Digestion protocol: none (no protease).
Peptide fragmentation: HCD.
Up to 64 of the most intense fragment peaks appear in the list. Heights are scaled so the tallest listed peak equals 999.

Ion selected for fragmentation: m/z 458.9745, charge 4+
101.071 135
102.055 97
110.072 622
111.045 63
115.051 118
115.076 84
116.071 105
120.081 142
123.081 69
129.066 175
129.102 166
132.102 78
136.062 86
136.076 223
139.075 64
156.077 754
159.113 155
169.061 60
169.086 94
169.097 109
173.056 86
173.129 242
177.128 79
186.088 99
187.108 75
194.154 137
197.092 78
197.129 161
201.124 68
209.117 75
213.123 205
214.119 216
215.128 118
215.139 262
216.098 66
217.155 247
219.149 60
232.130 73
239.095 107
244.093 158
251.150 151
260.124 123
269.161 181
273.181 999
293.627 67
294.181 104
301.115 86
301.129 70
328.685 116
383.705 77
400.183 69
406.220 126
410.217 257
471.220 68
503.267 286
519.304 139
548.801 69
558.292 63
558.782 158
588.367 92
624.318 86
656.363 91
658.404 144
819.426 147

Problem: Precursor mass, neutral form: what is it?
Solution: Evaluating 4 × (m/z − 1.00728) gives 1831.869 Da.

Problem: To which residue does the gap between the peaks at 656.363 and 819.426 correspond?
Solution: The residue matching the gap of 163.063 is tyrosine (Y), residue mass 163.063.

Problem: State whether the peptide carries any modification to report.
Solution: None to report.

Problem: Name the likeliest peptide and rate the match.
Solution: VNEGADGGQSVYHIHLH
Probability: 99%

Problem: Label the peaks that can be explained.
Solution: 156.077: y1+ | 110.072: H immonium | 503.267: y8++ | 410.217: y6++ | 136.076: y3+++ | 214.119: b2+ | 269.161: y2+ | 244.093: internal GAD | 558.782: y9-NH3++ | 251.150: y2-H2O+ | 819.426: y6+ | 519.304: y4+ | 101.071: Q immonium | 406.220: y3+ | 328.685: y5++ | 102.055: E immonium | 656.363: y5+ | 301.115: internal NEG | 624.318: y11++ | 197.092: b2-NH3+ | 400.183: b4+ | 471.220: b5+ | 558.292: y9-H2O++

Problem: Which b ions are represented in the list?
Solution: b2, b4 and b5.